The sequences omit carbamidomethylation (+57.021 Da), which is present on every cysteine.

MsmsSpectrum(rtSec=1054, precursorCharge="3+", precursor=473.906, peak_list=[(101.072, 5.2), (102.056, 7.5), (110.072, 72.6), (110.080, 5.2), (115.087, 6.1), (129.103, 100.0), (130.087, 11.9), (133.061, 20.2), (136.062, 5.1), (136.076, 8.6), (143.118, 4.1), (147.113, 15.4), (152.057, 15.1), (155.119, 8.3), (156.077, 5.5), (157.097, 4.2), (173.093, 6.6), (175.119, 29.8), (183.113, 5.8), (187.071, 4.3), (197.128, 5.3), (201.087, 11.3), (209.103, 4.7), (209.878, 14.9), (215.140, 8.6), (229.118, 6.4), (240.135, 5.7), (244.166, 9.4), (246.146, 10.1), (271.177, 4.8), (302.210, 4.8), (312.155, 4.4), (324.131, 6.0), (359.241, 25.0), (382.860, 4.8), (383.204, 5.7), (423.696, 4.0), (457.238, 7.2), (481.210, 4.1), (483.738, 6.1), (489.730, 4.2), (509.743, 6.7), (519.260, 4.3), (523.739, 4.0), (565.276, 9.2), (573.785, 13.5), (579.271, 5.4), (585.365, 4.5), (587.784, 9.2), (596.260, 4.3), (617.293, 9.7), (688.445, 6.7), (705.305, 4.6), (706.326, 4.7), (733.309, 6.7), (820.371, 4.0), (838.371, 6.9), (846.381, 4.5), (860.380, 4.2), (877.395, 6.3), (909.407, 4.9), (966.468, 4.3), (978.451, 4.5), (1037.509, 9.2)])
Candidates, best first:
1. KAEITGNHDAHLN - 0.99
Theoretical neutral mass: 1418.6902 Da; Backbone bonds with an ion: 8 of 12; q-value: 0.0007; Order taken from the database: K1-I4, H8-D9
Assignments: immonium E 102.056; immonium H 110.072; y1 133.061; b2-NH3 183.113; y2-NH3 229.118; y2 246.146; b3-NH3 312.155; int. HDA 324.131; y3 383.204; y9-NH3++ 481.210; b9++ 483.738; y9++ 489.730; b10++ 519.260; b11-NH3++ 579.271; b11++ 587.784; y6 706.326; y7 820.371; y8-NH3 860.380; y8 877.395; b9 966.468; y9 978.451; b10 1037.509

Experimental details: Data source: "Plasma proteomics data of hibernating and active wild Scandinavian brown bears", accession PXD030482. Sample origin: Ursus arctos arctos. Sample conditions: material: blood plasma (EDTA); extract: 50K MWCO filter permeate. Protein digestion was performed with trypsin. The instrument in this experiment was Q Exactive HF; ions were fragmented by HCD.